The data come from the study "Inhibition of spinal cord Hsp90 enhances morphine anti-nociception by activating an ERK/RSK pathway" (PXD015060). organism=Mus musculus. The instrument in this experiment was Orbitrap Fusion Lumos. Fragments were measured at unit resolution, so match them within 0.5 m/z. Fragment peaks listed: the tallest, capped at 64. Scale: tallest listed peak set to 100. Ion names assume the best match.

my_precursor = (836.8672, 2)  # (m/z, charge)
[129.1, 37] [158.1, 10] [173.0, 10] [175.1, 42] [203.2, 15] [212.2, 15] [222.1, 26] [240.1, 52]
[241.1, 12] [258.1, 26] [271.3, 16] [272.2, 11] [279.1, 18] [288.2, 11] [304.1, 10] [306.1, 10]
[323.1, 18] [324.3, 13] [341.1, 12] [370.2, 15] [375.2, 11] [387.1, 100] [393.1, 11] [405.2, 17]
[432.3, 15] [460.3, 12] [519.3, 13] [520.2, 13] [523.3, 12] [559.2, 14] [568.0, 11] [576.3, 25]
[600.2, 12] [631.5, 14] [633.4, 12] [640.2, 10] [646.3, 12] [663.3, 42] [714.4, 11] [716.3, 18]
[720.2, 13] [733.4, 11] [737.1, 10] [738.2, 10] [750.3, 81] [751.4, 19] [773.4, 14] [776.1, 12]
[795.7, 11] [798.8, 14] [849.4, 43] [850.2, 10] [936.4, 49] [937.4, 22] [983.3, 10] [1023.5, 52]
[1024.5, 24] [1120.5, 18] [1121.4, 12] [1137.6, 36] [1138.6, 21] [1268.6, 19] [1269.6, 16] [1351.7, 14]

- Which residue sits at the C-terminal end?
  R, that is, arginine.

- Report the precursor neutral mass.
  1671.720 Da, i.e. (m/z − 1.00728) × 2.

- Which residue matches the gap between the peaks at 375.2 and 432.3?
  That is a gap of 57.1, so it matches glycine (G) (residue mass 57.0).

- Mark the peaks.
  158.1: y(1)-NH3
175.1: y(1)
240.1: b(2)-H2O
258.1: b(2)
288.2: y(2)
375.2: y(3)
387.1: b(3)-H2O
405.2: b(3)
432.3: y(4)
519.3: y(5)
559.2: y(6)-NH3
576.3: y(6)
646.3: y(7)-NH3
663.3: y(7)
720.2: b(6)-NH3
733.4: y(8)-NH3
737.1: b(6)
750.3: y(8)
751.4: y(8) iso1
849.4: y(9)
850.2: y(9) iso1
936.4: y(10)
937.4: y(10) iso1
1023.5: y(11)
1024.5: y(11) iso1
1120.5: y(12)-NH3
1121.4: y(12)-NH3 iso1
1137.6: y(12)
1138.6: y(12) iso1
1268.6: y(13)
1269.6: y(13) iso1

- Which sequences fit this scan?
  1. EQM(+15.99)MNSSVSSGSGSLR (near certain, 99%)